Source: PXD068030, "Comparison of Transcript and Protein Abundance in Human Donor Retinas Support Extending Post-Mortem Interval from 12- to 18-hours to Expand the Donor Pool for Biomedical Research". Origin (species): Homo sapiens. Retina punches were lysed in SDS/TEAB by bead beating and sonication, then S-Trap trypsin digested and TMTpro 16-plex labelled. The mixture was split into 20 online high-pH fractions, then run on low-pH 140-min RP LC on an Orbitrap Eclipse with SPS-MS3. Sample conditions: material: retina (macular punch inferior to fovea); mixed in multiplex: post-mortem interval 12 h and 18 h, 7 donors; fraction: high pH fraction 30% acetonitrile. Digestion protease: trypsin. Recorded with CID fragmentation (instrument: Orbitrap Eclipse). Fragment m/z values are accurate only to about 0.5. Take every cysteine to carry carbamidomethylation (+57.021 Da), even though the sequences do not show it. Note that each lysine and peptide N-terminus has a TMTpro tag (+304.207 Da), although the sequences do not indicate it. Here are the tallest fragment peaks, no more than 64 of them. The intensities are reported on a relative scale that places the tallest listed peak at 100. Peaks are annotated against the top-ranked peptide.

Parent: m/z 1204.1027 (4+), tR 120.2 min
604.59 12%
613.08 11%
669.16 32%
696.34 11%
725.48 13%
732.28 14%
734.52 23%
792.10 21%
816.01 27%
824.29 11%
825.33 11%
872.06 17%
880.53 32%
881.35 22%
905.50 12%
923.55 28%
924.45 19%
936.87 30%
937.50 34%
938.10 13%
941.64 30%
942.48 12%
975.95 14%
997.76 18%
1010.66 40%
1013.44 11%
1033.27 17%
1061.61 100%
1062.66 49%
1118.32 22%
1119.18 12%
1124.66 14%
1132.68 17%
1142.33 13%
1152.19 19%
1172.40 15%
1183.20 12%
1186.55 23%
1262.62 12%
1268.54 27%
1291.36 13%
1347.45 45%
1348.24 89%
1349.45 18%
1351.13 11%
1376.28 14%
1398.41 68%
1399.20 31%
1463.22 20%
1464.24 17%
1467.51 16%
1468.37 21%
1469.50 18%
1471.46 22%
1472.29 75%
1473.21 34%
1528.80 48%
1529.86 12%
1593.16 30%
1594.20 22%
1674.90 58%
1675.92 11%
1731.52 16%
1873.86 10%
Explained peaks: 1347.45 is y_25 2+ or b_20 2+, 1010.66 is b_6, 880.53 is b_12 2+, 923.55 is b_5, 1471.46 is y_27 2+, 924.45 is b_5 iso1, 1124.66 is b_7, 732.28 is y_6, 696.34 is b_3, 824.29 is b_4
First choice: DLYQVSNTELYEIFTCLGELGAIAQVHAENGDIIAQEQTR - probable
Theoretical neutral mass: 4812.3877 Da
Mass error: -1.3 ppm
Protein's organism: Homo sapiens
Observed mass: 4812.382 Da